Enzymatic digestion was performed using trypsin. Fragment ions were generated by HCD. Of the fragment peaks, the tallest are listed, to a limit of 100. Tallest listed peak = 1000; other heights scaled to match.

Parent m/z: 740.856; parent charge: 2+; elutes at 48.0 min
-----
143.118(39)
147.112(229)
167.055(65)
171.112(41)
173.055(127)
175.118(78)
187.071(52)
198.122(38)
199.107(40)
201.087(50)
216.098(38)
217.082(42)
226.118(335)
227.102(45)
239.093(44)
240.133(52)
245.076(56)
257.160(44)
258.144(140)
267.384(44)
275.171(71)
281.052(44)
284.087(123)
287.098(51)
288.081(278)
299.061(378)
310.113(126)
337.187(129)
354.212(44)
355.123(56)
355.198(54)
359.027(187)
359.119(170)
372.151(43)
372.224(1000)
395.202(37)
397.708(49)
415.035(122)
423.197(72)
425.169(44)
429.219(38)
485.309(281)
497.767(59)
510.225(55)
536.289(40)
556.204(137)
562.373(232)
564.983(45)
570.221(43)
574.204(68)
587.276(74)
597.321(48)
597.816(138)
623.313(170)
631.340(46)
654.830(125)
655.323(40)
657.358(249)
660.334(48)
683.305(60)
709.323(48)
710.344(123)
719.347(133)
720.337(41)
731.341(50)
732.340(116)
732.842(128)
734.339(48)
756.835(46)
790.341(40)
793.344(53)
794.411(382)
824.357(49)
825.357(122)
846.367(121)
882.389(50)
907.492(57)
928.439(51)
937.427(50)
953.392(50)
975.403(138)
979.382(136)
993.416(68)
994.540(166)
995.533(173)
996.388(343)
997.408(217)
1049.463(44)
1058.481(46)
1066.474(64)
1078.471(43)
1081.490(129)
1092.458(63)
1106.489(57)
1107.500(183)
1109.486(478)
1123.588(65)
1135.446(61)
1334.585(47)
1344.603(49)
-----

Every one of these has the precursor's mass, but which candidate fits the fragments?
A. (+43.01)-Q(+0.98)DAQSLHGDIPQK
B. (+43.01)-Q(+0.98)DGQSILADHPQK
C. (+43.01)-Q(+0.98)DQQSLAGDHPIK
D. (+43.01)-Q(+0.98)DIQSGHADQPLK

The peptide is (+43.01)-Q(+0.98)DAQSLHGDIPQK (A). Match counts for b and y ions: 20 for A, 9 for B, 6 for C and 8 for D.

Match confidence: 98%
Fragment annotation: y1 at 147.112 | b1 at 173.055 | internal DA at 187.071 | internal PQ-CO at 198.122 | internal QS at 216.098 | internal PQ at 226.118 | y2-H2O at 257.160 | y2-NH3 at 258.144 | y2 at 275.171 | b2 at 288.081 | internal HGD at 310.113 | y3-H2O at 354.212 | y3-NH3 at 355.198 | b3 at 359.119 | y3 at 372.224 | internal SLHG at 395.202 | y7^2 at 397.708 | internal LHGD at 423.197 | y4 at 485.309 | y9^2 at 497.767 | b5-H2O at 556.204 | b5 at 574.204 | y11^2 at 597.321 | y12^2 at 654.830 | y6 at 657.358 | prec-NH3^2 at 732.340 | prec-NH3^2 iso1 at 732.842 | y7 at 794.411 | b7 at 824.357 | y8 at 907.492 | b9-NH3 at 979.382 | y9 at 994.540 | b9 at 996.388 | a10 at 1081.490 | b10-NH3 at 1092.458 | b10 at 1109.486 | b12 at 1334.585